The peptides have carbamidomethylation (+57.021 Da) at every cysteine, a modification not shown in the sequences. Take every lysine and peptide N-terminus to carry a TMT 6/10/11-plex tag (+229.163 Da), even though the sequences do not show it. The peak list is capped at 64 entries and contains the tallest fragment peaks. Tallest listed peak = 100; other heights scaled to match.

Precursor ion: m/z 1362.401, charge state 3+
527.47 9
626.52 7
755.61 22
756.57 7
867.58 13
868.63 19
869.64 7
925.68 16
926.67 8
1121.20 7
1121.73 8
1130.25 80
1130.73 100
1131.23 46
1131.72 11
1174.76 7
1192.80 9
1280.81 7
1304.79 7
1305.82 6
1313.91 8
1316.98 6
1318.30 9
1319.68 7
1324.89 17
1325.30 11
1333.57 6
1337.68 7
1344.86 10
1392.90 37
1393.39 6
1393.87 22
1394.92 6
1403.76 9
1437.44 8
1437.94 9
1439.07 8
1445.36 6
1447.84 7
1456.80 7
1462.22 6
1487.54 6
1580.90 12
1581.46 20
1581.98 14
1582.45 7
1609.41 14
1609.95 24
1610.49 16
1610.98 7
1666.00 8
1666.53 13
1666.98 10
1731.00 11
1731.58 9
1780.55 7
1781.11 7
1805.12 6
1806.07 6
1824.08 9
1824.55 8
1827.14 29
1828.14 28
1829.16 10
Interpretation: PLSVELGPGIMGAIFDGIQRPLSDISSQTQSIYIPR
Estimated confidence: probable
Runners-up: none found
Mods: only the fixed ones | Elemental formula: C180[13C]4H299N46[15N]O55S | Share of listed intensity explained: 39% | Bond coverage: 9 of 35 | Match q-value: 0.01 | Protein match: V-type proton ATPase catalytic subunit A (Atp6v1a, P50516) | Species: Mus musculus
Annotated peaks: y20^2 1130.25, y12 1392.90, b16 1827.14, b16+i 1828.14, b5 755.61, b6 868.63, b7 925.68, y30^2 1609.41, y29^2 1580.90, b25^2 1403.76, y10 or b10 1192.80, b3 527.47, y31^2 1666.00, b7+i 926.67, b23-H2O^2 1280.81, b6+i 869.64, b4 626.52, b5+i 756.57, y20-H2O^2 1121.20, y16+i 1806.07, y16 1805.12

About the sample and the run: The biological material was derived from Mus musculus. Experimental condition: material: cerebral cortex; time: adult; extract: N-glycopeptides (HILIC and multi-lectin enrichment, PNGase F deglycosylated); fraction: 15. Proteins were subjected to digestion with trypsin. Spectra were recorded on Orbitrap Fusion Lumos using CID fragmentation. The fragment scans are low resolution (about ±0.5 m/z).